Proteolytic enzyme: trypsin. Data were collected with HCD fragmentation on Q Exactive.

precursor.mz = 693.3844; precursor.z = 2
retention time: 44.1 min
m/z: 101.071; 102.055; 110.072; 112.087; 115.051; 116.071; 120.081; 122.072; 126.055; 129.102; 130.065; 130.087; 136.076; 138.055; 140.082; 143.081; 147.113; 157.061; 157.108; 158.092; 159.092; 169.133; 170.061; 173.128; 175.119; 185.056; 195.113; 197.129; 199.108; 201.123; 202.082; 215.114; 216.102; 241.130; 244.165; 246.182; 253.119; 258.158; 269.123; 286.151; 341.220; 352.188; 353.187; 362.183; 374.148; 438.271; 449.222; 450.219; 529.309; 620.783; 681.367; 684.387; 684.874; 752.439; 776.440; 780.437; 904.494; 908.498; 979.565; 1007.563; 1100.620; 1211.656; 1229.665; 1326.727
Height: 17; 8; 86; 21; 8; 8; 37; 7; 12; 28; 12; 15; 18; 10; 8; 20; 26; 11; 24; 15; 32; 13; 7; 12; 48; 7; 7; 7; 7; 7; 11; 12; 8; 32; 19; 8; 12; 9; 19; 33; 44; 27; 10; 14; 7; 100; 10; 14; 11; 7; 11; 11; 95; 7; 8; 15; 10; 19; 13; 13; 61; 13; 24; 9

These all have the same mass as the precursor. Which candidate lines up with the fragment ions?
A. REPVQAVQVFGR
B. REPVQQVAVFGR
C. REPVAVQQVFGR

(A)
Matching the b and y ions to the spectrum gives 11 for A, 9 for B and 9 for C.

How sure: secure, 99%
Annotation: 175.119: y1; 776.440: y7; 904.494: y8; 1100.620: y10; 1229.665: y11; 286.151: b2; 681.367: b6; 780.437: b7; 908.498: b8; 1007.563: b9; 1211.656: b11; 157.108: y1-H2O; 158.092: y1-NH3; 215.114: y2-NH3; 362.183: y3-NH3; 269.123: b2-NH3; 258.158: a2; 752.439: a7; 979.565: a9; 684.387: p-H2O++; 684.874: p-NH3++; 101.071: imm Q; 102.055: imm E; 112.087: imm R-NH3; 120.081: imm F